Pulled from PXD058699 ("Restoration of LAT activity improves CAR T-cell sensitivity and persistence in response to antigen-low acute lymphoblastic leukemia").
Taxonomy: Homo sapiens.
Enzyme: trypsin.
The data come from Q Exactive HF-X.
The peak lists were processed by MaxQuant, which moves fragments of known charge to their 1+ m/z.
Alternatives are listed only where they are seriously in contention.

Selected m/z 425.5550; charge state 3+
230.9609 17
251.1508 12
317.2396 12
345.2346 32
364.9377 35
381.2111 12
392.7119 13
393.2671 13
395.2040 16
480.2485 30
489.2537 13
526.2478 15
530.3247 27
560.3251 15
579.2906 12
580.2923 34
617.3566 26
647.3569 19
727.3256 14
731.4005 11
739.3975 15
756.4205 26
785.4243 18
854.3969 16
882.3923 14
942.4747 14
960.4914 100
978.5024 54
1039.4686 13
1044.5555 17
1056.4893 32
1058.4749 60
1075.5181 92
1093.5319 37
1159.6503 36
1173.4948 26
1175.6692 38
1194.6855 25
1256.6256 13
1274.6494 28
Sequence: R[Label:13C(6)]S[Phospho]LTNSHLEK[Label:2H(4)]
Chance of being right: 90%
Not ruled out: R[Label:13C(6)]SLT[Phospho]NSHLEK[Label:2H(4)] (confidence 5%)
Calculated monoisotopic mass: 1273.6425 Da
Matched intensity: 23%
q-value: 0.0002
Protein's organism: Homo sapiens
Order not shown by the fragments: R1-T4, L8-K10
Labelled peaks (top candidate): b3-H3PO4 (345.2346); precursor (1274.6494); y4 (530.3247); y5 (617.3566); b6-H3PO4 (647.3569); a7 (854.3969); b5-H3PO4 (560.3251); b4-H2O (526.2478); b7 (882.3923); b6-H2O (727.3256); y3 (393.2671); b7-H3PO4^2 (392.7119); y6 (731.4005)